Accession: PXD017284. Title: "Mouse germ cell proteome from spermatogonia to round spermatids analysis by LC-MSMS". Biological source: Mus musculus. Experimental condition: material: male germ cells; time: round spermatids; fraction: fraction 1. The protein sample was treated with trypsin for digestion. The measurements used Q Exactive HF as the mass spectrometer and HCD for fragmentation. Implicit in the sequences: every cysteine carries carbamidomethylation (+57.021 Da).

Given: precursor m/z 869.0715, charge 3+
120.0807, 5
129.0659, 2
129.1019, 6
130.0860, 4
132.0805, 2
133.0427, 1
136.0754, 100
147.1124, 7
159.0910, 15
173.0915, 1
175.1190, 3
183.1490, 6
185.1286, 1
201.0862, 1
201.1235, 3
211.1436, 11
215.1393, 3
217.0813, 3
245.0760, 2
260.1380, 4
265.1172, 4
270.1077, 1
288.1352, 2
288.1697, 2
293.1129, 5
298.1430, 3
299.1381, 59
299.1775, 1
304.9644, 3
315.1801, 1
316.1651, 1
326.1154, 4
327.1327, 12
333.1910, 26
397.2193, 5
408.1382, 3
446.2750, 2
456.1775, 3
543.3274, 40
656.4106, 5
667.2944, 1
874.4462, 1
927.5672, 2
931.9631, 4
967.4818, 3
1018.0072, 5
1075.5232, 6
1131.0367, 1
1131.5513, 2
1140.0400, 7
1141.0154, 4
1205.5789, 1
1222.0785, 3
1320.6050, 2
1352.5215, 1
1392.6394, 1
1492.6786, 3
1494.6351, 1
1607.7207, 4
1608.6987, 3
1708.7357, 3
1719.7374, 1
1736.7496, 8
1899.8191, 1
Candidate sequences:
  YYEDTADEYRDQEGTLLPLWK 0.99
Modified residues: none
Formula: C118H169N27O40
Calculated mass: 2604.2020 Da
Bonds covered: 12 of 20
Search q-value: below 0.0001
Protein match: Dynein axonemal intermediate chain 1 (Dnai1, Q8C0M8)
Position in protein: 305-325
Neutral mass: 2604.193 Da
Order taken from the database: E8-E13, G14-L16
Annotation: 147.11 -> y1; 333.19 -> y2; 446.28 -> y3; 543.33 -> y4; 656.41 -> y5; 927.57 -> y8; 874.45 -> y14(2+); 931.96 -> y15(2+); 967.48 -> y16(2+); 1018.01 -> y17(2+); 1075.52 -> y18(2+); 1140.04 -> y19(2+); 327.13 -> b2; 456.18 -> b3; 129.10 -> y1-18; 130.09 -> y1-17; 315.18 -> y2-18; 316.17 -> y2-17; 1131.04 -> y19-18(2+); 299.14 -> a2; 173.09 -> int. TA; 183.15 -> int. LP-28; 211.14 -> int. LP; 215.14 -> int. TL; 217.08 -> int. DT; 245.08 -> int. ED; 265.12 -> int. YE-28; 293.11 -> int. YE; 397.22 -> int. PLW; 408.14 -> int. YED; 136.08 -> Imm-Y; 159.09 -> Imm-W